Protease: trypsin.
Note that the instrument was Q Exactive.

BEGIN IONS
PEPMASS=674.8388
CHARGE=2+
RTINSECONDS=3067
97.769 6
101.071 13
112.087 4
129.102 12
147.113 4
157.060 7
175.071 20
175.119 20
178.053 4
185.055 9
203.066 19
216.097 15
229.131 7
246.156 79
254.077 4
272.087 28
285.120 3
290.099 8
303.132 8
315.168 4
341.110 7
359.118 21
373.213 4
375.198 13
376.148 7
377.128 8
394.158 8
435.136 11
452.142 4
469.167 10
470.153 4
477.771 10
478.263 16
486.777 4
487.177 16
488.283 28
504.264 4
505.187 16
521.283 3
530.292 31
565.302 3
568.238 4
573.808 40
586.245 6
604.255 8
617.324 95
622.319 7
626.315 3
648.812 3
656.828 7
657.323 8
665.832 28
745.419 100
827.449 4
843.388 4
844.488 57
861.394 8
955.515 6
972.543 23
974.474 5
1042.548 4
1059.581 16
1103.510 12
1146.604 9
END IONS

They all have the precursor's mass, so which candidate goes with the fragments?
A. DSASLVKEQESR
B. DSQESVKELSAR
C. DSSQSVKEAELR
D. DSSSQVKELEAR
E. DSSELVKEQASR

Candidate D. Compare the matched b and y ions: 5 for A, 7 for B, 15 for C, 22 for D and 8 for E.

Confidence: secure, 99%
Assignments: 745.419 [y6], 617.324 [y5], 246.156 [y2], 844.488 [y7], 573.808 [y10(2+)], 530.292 [y9(2+)], 272.087 [b3-H2O], 665.832 [precursor-H2O(2+)], 488.283 [y4], 972.543 [y8], 359.118 [b4-H2O], 175.071 [a2], 175.119 [y1], 203.066 [b2], 1059.581 [y9], 487.177 [b5-H2O], 478.263 [y8-NH3(2+)], 505.187 [b5], 216.097 [int. SQ], 375.198 [y3], 101.071 [Q immonium], 1103.510 [b10], 477.771 [y8-H2O(2+)], 1146.604 [y10], 185.055 [b2-H2O], 303.132 [int. SSQ], 604.255 [b6], 290.099 [b3], 377.128 [b4], 861.394 [b8], 229.131 [y2-NH3], 586.245 [b6-H2O], 955.515 [y8-NH3], 974.474 [b9], 373.213 [y6(2+)], 486.777 [y8(2+)], 112.087 [R-NH3 immonium], 843.388 [b8-H2O], 1042.548 [y9-NH3], 315.168 [int. SQV], 285.120 [int. SSQ-H2O], 521.283 [y9-H2O(2+)]